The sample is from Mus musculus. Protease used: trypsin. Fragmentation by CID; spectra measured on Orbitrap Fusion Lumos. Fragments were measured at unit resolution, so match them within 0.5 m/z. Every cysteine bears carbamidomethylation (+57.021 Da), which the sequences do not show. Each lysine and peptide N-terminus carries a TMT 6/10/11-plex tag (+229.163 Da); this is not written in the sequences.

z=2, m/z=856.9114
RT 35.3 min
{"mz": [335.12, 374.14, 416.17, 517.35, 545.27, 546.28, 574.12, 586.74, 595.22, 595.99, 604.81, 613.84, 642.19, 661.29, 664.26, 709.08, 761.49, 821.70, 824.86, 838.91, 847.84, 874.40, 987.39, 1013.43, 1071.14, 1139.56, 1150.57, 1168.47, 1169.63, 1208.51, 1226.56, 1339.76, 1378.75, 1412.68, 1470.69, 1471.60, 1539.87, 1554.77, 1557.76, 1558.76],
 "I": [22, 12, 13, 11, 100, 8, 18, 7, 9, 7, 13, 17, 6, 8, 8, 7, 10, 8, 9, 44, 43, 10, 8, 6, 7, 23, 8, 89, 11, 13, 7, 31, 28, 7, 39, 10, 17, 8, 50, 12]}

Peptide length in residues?
13 amino acid residues.

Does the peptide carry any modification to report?
No, there is none to report.

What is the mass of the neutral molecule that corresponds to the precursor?
1711.808 Da, obtained as 2 × (m/z − 1.00728).

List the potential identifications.
WEPPPSTDSIMSH, probability 99%

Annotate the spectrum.
  545.27 b2
  1168.47 y11
  1557.76 b12
  847.84 precursor-H2O(2+)
  1470.69 b11
  1339.76 b10
  1139.56 b8
  574.12 y5
  1208.51 b9-H2O
  416.17 b1
  374.14 y3
  1558.76 b12 iso1
  517.35 a2
  1169.63 y11 iso1
  1471.60 b11 iso1
  1150.57 y11-H2O
  546.28 b2 iso1
  1226.56 b9
  642.19 b3

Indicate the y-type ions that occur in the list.
y3, y5 and y11.

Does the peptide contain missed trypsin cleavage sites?
None were missed.

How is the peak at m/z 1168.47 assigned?
The ion y11 accounts for m/z 1168.47: the last 11 residues (PPPSTDSIMSH), charge 1+.

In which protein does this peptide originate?
H-2 class I histocompatibility antigen, Q10 alpha chain (H2-Q10, P01898), residues 298 to 310.